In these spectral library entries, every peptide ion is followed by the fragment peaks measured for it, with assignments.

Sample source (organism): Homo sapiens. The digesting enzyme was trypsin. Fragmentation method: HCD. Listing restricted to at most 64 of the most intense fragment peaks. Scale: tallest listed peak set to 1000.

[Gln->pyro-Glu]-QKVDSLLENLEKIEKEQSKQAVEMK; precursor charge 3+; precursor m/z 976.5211
pic 110.072 / 193
pic 120.081 / 138
pic 129.102 / 968 [y1-H2O]
pic 130.086 / 234 [y1-NH3]
pic 136.076 / 165
pic 147.113 / 567 [y1]
pic 240.135 / 498 [b2]
pic 240.171 / 140
pic 251.151 / 271
pic 260.198 / 371
pic 278.154 / 643 [y2]
pic 321.193 / 180 [b3-H2O]
pic 339.203 / 589 [b3]
pic 353.218 / 147
pic 389.186 / 156 [y3-H2O]
pic 407.197 / 396 [y3]
pic 454.231 / 838 [b4]
pic 460.314 / 287
pic 506.264 / 154 [y4]
pic 577.304 / 154 [y5]
pic 626.351 / 238 [a6]
pic 636.341 / 185 [b6-H2O]
pic 653.346 / 193 [y11++]
pic 654.346 / 340 [b6]
pic 717.867 / 208 [y12++]
pic 767.431 / 177 [b7]
pic 780.897 / 377
pic 789.399 / 207
pic 789.903 / 806
pic 832.444 / 265
pic 833.462 / 204 [y7]
pic 837.439 / 539
pic 837.942 / 675
pic 846.445 / 819
pic 853.943 / 177
pic 864.126 / 293
pic 875.979 / 173 [b15++]
pic 884.138 / 192
pic 896.482 / 181 [b8]
pic 897.481 / 213
pic 902.491 / 184
pic 902.986 / 917 [y15++]
pic 920.492 / 156 [y8]
pic 927.822 / 207
pic 940.504 / 138 [b16++]
pic 947.503 / 163
pic 960.022 / 137
pic 967.032 / 422
pic 970.520 / 438 [p-H2O+++]
pic 970.850 / 1000 [p-NH3+++]
pic 1004.536 / 155 [b17++]
pic 1016.543 / 418 [y17++]
pic 1048.552 / 301 [y9]
pic 1081.065 / 616 [y18++]
pic 1137.605 / 475 [y19++]
pic 1138.108 / 982 [y19++ iso1]
pic 1177.587 / 196 [y10]
pic 1194.146 / 324 [y20++]
pic 1237.666 / 291 [y21++]
pic 1252.643 / 147 [b11]
pic 1261.183 / 221 [b22++]
pic 1295.177 / 413 [y22++]
pic 1325.703 / 241 [b23++]
pic 1391.227 / 154 [b24++]
Match confidence: 0.99

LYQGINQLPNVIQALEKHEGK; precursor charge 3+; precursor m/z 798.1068
pic 101.071 / 386 [Imm-Q]
pic 102.055 / 105 [Imm-E]
pic 110.072 / 147 [Imm-H]
pic 120.081 / 435
pic 129.102 / 292 [y1-H2O]
pic 130.065 / 85
pic 130.086 / 90 [y1-NH3]
pic 136.076 / 687 [Imm-Y]
pic 143.118 / 69
pic 147.113 / 192 [y1]
pic 159.091 / 178
pic 171.113 / 69
pic 173.128 / 136
pic 175.119 / 144
pic 185.165 / 114
pic 186.087 / 98
pic 187.144 / 126
pic 200.139 / 63
pic 201.123 / 118
pic 204.134 / 69 [y2]
pic 212.103 / 107
pic 215.139 / 69
pic 226.083 / 64
pic 226.155 / 59
pic 228.134 / 70
pic 229.117 / 73
pic 242.150 / 65
pic 243.109 / 229
pic 244.165 / 330
pic 249.160 / 448 [a2]
pic 277.154 / 163 [b2]
pic 292.129 / 102
pic 299.171 / 112 [internal QGI]
pic 311.171 / 122 [internal PNV]
pic 333.177 / 58 [y3]
pic 341.218 / 1000 [internal VIQ]
pic 349.150 / 69 [internal YQG]
pic 356.193 / 125 [internal INQ]
pic 377.146 / 59
pic 405.212 / 67 [b3]
pic 413.214 / 82 [internal QGIN]
pic 462.234 / 89 [b4]
pic 470.235 / 101 [y4]
pic 524.247 / 101 [internal EKHE]
pic 549.306 / 69
pic 597.347 / 54
pic 598.330 / 71 [y5]
pic 637.331 / 67
pic 700.055 / 61
pic 700.716 / 76
pic 727.377 / 69 [y6]
pic 731.904 / 323 [y13++]
pic 788.451 / 126 [y14++]
pic 788.948 / 141 [y14++ iso1]
pic 909.498 / 123 [y16++]
pic 910.000 / 157 [y16++ iso1]
pic 911.495 / 96 [y8]
pic 994.554 / 120 [y18++]
pic 1022.503 / 54
pic 1039.549 / 74 [y9]
pic 1050.066 / 67 [y19-NH3++]
pic 1132.529 / 66
pic 1152.642 / 85 [y10]
pic 1462.800 / 208 [y13]
Match confidence: 0.99